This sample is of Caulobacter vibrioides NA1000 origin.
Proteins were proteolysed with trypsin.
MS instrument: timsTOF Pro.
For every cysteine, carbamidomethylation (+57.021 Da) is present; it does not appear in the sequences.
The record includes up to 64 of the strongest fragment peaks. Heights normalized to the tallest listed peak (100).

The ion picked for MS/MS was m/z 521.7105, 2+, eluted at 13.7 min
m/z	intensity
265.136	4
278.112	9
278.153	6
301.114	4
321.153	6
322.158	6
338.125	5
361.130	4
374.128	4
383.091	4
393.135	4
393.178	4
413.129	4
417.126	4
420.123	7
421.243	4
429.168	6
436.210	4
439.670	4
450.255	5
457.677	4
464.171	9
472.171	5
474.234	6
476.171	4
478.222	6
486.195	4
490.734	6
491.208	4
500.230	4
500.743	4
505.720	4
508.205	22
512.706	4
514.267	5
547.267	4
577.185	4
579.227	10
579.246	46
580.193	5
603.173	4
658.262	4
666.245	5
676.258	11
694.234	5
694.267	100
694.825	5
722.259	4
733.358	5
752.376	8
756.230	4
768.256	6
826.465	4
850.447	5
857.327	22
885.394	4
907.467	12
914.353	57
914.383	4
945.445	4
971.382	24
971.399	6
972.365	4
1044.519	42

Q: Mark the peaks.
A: y2 +MK at 278.15 | y3 +D at 393.18 | y4 +D at 508.21 | y5 +A at 579.25 | y6 +D at 694.27 | y7 +Y at 857.33 | y7(2+) at 429.17 | y8 +G at 914.35 | y8(2+) at 457.68 | y9 +G at 971.38 | y9(2+) at 486.20 | b5 at 464.17 | y6-H2O at 676.26 | prec-H2O(2+) at 512.71 | int GGY at 278.11 | int GGYD at 393.14 | int DADD at 417.13

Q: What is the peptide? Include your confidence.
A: AGGYDADDMK [99%]

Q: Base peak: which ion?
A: Assignment for m/z 694.267: y6, i.e. the last 6 residues (DADDMK), charge 1+.